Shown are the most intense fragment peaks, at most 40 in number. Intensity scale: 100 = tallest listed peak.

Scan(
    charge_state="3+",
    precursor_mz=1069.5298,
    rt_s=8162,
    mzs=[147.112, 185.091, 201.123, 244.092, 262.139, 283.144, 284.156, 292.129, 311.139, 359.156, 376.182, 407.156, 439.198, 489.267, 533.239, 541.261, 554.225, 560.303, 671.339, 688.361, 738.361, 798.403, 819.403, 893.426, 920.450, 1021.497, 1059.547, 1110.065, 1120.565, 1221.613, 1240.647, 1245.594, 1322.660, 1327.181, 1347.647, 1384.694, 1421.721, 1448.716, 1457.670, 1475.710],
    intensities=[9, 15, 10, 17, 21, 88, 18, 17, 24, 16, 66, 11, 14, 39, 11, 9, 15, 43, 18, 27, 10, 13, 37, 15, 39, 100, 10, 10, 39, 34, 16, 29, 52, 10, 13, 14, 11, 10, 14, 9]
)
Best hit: FYQDSSFLTRPDVTGAVTTVTTMQAINDK
Confidence: 99%
Precursor mass error: +2.3 ppm; Explained intensity: 89%; Order not shown by the fragments: F1-Y2, S5-L8, P11-D12, V13-A16
Peak annotations:
147.112: y1
201.123: int VT
244.092: int QD
262.139: y2
283.144: a2
292.129: int YQ
311.139: b2
359.156: y3-NH3
376.182: y3
407.156: int YQD
439.198: b3
489.267: y4
541.261: int PDVTGA
554.225: b4
560.303: y5
671.339: y6-NH3
688.361: y6
819.403: y7
893.426: b16²⁺
920.450: y8
1021.497: y9
1059.547: y20²⁺
1110.065: y21²⁺
1120.565: y10
1221.613: y11
1245.594: b10
1322.660: y12
1327.181: y25²⁺
1384.694: y26²⁺
1421.721: y13
1448.716: y27²⁺
1457.670: b12

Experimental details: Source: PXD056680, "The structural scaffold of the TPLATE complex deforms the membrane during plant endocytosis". Sample source (organism): Arabidopsis thaliana. Proteolysis was carried out with trypsin.